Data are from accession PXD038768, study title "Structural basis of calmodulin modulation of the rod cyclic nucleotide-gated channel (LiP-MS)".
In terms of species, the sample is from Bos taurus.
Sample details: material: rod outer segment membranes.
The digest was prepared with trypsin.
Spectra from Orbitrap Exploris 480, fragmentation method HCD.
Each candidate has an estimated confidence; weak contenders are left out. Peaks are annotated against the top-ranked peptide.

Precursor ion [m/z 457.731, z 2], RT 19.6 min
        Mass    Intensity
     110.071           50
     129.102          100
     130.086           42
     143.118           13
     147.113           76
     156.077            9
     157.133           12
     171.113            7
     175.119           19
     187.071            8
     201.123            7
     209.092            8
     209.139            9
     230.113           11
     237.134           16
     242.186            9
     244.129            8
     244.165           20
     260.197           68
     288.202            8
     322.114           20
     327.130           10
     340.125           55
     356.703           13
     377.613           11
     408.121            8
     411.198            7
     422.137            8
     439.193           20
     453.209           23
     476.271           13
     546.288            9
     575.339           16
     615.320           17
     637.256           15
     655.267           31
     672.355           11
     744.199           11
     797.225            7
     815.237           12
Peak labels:
147.113,y1
260.197,y2
476.271,y4
575.339,y5
356.703,y6^2
340.125,b3
439.193,b4
655.267,b6
129.102,y1-18
130.086,y1-17
242.186,y2-18
322.114,b3-18
637.256,b6-18
411.198,a4
201.123,int. VT
209.139,int. HV-28
237.134,int. HV
453.209,int. DHVT
110.071,Imm-H
Proposed sequence: SDHVTDLK, probability 99%
PTMs: none | Elemental formula: C38H63N11O15 | Matched intensity: 72% | Cleavages seen: 5 of 7 | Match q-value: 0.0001